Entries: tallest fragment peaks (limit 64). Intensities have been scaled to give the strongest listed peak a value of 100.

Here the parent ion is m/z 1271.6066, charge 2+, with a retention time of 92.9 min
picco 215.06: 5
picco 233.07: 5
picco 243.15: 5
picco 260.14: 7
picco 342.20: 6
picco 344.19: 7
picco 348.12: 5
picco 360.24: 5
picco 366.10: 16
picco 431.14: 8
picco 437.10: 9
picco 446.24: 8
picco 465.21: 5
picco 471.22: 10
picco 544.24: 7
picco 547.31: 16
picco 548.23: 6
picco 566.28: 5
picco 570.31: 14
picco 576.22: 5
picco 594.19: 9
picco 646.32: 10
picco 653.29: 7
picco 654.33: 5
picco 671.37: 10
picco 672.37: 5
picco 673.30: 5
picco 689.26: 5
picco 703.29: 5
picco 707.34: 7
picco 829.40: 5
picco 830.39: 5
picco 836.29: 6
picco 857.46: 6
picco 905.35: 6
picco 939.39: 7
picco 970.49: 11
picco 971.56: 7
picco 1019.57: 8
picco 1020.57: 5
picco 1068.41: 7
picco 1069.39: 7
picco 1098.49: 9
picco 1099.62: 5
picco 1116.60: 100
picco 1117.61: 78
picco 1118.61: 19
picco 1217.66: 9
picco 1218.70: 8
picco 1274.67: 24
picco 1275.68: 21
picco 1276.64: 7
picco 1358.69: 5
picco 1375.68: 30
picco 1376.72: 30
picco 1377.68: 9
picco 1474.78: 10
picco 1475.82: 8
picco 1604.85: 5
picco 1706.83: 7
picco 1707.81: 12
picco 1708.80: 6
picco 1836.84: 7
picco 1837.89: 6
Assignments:
* 260.14 = y2
* 446.24 = y3
* 547.31 = y4
* 646.32 = y5
* 1019.57 = y8
* 1116.60 = y9
* 1217.66 = y10
* 1274.67 = y11
* 1375.68 = y12
* 1474.78 = y13
* 1706.83 = y15
* 366.10 = b3
* 465.21 = b4
* 594.19 = b5
* 707.34 = b6
* 836.29 = b7
* 939.39 = b8
* 1068.41 = b9
* 243.15 = y2-NH3
* 1098.49 = y9-H2O
* 1358.69 = y12-NH3
* 233.07 = b2-H2O
* 348.12 = b3-H2O
* 576.22 = b5-H2O
* 689.26 = b6-H2O
* 437.10 = a4
* 566.28 = a5
* 548.23 = y4+i
* 1020.57 = y8+i
* 1117.61 = y9+i
* 1218.70 = y10+i
* 1275.68 = y11+i
* 1376.72 = y12+i
* 1475.82 = y13+i
Proposed peptide: YSDVELECEVTGTPPFEVTWLK (secure, 99%)
Modifications: none
Molecular formula: C116H172N24O38S
Calculated mass: 2541.1985 Da
Error: +0.1 ppm
Share of listed intensity explained: 69%
Bonds covered: 16 of 21
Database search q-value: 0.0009
Measured neutral mass: 2541.199 Da
Residues the ladder does not order: Y1-D3, P15-E17, L21-K22

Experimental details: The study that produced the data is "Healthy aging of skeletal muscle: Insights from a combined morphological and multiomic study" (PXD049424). Sample source (organism): Homo sapiens. The protease here was trypsin. Spectra were recorded on Orbitrap Fusion Lumos using HCD fragmentation. Fragment tolerance: 0.5 m/z.